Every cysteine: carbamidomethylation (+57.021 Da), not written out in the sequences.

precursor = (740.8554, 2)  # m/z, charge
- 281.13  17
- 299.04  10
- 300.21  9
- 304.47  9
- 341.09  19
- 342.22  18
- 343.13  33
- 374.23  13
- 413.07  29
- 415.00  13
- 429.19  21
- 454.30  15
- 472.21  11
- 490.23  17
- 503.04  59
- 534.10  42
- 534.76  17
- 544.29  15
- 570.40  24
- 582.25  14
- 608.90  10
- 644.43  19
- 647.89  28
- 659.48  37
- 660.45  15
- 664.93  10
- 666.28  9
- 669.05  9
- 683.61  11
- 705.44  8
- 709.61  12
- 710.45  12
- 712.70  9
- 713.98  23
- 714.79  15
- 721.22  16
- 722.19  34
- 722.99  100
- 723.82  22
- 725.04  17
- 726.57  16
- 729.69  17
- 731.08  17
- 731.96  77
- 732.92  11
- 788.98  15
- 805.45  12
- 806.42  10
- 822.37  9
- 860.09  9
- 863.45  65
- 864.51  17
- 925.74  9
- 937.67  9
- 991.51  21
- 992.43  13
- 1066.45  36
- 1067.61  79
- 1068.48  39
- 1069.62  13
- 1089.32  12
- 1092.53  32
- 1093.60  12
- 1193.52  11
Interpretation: GETTTQGFDGLAQR (99%)
Mods: none | Chemical formula: C61H97N19O24 | Calculated mass: 1479.6954 Da | Backbone bonds with an ion: 9 of 13 | From protein: Fructose-bisphosphate aldolase (KP509_28G014000, A0A8T2R9S8) | Protein positions: 116-129 | Protein's organism: Ceratopteris richardii | Observed mass: 1479.696 Da | Stretches of unproven order: G1-E2, G10-L11, A12-R14
Ions assigned:
  374.23 y3+
  472.21 b5-H2O+
  490.23 b5+
  544.29 y5+
  647.89 y12++
  659.48 y6+
  660.45 y6+ isotope
  731.96 precursor-H2O++
  806.42 y7+
  822.37 b8+
  863.45 y8+
  864.51 y8+ isotope
  991.51 y9+
  992.43 y9+ isotope
  1092.53 y10+
  1093.60 y10+ isotope
  1193.52 y11+

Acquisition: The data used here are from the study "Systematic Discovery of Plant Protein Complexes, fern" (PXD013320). Species of origin: Ceratopteris richardii. Conditions of this sample: run type: fraction series; material: frond extract; extract: native extract, size exclusion chromatography. The digest was prepared with trypsin. Note that the instrument was Orbitrap Fusion. Low-resolution MS/MS; allow 0.5 m/z on fragment masses.